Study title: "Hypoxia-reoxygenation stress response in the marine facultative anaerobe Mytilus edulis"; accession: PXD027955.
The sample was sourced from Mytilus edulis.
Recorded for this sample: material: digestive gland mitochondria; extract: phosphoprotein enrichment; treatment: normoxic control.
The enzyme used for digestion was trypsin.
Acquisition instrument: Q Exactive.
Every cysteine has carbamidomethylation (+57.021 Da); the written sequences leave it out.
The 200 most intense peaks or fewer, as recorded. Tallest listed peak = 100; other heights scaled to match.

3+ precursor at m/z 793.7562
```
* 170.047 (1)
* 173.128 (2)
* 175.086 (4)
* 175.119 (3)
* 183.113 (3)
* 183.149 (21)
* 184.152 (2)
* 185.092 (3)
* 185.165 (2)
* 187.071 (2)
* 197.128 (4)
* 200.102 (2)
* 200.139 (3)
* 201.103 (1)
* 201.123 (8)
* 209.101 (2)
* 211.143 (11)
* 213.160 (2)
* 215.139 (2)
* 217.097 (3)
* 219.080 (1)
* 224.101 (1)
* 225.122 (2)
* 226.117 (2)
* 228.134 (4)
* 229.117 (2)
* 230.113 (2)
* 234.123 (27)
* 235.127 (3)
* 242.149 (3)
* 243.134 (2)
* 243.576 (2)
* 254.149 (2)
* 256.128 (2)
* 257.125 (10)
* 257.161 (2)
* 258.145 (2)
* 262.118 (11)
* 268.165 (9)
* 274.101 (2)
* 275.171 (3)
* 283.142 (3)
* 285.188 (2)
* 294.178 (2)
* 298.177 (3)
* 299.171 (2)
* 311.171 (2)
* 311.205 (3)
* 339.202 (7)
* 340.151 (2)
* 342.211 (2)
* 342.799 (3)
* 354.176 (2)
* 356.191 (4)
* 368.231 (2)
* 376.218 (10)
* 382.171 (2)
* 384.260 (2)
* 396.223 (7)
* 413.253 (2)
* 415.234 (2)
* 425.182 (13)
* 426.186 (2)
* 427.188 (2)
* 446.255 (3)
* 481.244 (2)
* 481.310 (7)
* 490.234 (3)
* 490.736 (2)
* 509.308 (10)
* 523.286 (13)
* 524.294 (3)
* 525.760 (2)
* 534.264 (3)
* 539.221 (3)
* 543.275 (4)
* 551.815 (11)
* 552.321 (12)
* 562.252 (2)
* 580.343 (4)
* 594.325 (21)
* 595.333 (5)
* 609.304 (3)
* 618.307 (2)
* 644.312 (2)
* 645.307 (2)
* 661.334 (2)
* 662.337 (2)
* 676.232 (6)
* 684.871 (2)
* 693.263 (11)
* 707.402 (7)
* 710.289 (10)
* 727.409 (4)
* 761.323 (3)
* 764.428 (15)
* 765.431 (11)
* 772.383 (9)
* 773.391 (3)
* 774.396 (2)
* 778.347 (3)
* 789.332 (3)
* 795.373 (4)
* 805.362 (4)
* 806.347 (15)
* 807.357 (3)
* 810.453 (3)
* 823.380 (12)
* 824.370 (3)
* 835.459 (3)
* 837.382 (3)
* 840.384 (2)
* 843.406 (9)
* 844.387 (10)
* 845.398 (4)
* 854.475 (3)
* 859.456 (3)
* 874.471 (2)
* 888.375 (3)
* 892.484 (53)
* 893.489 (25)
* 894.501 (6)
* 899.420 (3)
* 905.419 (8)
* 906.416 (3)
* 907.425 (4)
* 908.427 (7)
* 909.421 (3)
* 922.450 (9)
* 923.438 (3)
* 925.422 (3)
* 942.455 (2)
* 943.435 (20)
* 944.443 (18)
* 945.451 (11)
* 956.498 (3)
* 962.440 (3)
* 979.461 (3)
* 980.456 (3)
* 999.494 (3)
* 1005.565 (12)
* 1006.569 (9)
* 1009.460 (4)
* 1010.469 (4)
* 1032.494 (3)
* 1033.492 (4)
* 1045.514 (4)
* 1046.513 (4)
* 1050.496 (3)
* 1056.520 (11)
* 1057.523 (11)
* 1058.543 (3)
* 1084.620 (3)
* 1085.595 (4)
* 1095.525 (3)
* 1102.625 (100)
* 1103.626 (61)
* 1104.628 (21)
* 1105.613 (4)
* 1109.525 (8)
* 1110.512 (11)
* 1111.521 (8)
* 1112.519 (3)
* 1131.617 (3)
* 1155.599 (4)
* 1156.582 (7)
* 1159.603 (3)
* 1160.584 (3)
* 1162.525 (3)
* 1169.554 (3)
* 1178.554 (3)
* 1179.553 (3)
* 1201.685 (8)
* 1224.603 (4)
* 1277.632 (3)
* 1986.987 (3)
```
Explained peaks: y2 +QK at 275.171 | y3 +T at 376.218 | y4 +F at 523.286 | y5 +A at 594.325 | y6 +I at 707.402 | y7 +G at 764.428 | y8 +A at 835.459 | y9 +G at 892.484 | y10 +L at 1005.565 | y11 +P at 1102.625 | y11^2+ at 551.815 | y12 +V at 1201.685 | b2 +NF at 262.118 | b3 +Y at 425.182 | b5 +GG at 539.221 | b7 +NG at 710.289 | b8 +I at 823.380 | b9 +V at 922.450 | b10 +G at 979.461 | b11 +A at 1050.496 | b12 +Q at 1178.554 | b13 +V at 1277.632 | y2-H2O at 257.161 | y2-NH3 at 258.145 | y9-H2O at 874.471 | y11-H2O at 1084.620 | y11-NH3 at 1085.595 | b7-NH3 at 693.263 | b8-H2O at 805.362 | b8-NH3 at 806.347 | b9-NH3 at 905.419 | b10-NH3 at 962.440 | b11-H2O at 1032.494 | b21-NH3 at 1986.987 | a2 at 234.123 | a8 at 795.373 | PL-CO internal at 183.149 | IV-CO internal at 185.165 | VP internal at 197.128 | AQ internal at 200.102 | QV-CO internal at 200.139 | PL internal at 211.143 | IV internal at 213.160 | QV internal at 228.134 | TQ internal at 230.113 | LGA internal at 242.149 | GAQ internal at 257.125 | PLG internal at 268.165 | AQV internal at 299.171 | PLGA internal at 339.202 | VGAQ internal at 356.191 | AQVP internal at 396.223 | PLGAGI internal at 509.308 | PL-CO internal M+1 at 184.152 | a2 M+1 at 235.127 | b3 M+1 at 426.186 | y4 M+1 at 524.294 | y11^2+ M+1 at 552.321 | y5 M+1 at 595.333 | y7 M+1 at 765.431 | b8-NH3 M+1 at 807.357 | y9 M+1 at 893.489 | b9-NH3 M+1 at 906.416 | b10 M+1 at 980.456 | y10 M+1 at 1006.569 | b11-H2O M+1 at 1033.492 | y11 M+1 at 1103.626 | y11 M+2 at 1104.628 | b12 M+1 at 1179.553
Candidate: NFYGGNGIVGAQVPLGAGIAFTQK
Certainty: near certain, 99%
Calculated mass: 2378.2383 Da; Mass error: +3.6 ppm; Share of listed intensity explained: 63%; Bond coverage: 19 of 23; Source protein: Pyruvate dehydrogenase E1 component subunit alpha (MEDL_43508, A0A8S3THU1); Taxon: Mytilus edulis; Precursor neutral mass: 2378.247 Da; Order taken from the database: N1-F2, N6-G7, Q23-K24